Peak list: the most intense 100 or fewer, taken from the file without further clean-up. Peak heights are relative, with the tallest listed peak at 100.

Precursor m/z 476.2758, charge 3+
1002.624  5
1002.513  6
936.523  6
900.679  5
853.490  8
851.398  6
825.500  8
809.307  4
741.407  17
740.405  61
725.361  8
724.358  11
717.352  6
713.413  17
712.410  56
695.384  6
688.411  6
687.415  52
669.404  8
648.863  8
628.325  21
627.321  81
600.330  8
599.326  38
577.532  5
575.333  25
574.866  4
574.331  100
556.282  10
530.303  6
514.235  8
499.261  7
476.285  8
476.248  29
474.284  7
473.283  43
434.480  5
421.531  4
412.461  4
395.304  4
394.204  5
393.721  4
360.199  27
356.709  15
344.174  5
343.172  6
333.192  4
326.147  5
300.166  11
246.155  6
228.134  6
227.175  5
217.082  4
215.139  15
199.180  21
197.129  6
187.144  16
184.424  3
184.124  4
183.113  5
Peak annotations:
187.144,int. LT-CO
197.129,int. LT-H2O
199.180,int. IL-CO
215.139,int. LT
227.175,int. IL
228.134,b2
246.155,y2
343.172,y3-NH3
360.199,y3
473.283,y4
474.284,y4 M+1
499.261,b4
556.282,b5
574.331,y5
575.333,y5 M+1
599.326,a6
600.330,a6 M+1
627.321,b6
628.325,b6 M+1
669.404,y6-H2O
687.415,y6
712.410,a7
713.413,a7 M+1
740.405,b7
741.407,b7 M+1
825.500,a8
853.490,b8
936.523,b9-H2O
Sequence: INRDGAILTLNAR
Assignment confidence: 99%
PTMs: none | Molecular formula: C60H107N21O19 | Monoisotopic mass: 1425.8052 Da | Mass error: +0.3 ppm | Share of listed intensity explained: 76% | Bond coverage: 9 of 12 | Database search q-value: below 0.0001 | From protein: Serine protease (CT1447, Q8KCH4) | Location: 381-393 | Organism: Chlorobaculum tepidum | Residues whose order the peaks leave open: I1-N2, R3-D4, A12-R13

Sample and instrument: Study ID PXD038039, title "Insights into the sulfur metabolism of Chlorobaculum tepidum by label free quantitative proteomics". The biological material was derived from Chlorobaculum tepidum TLS. Digestion protease: trypsin. Note that fragmentation was by HCD.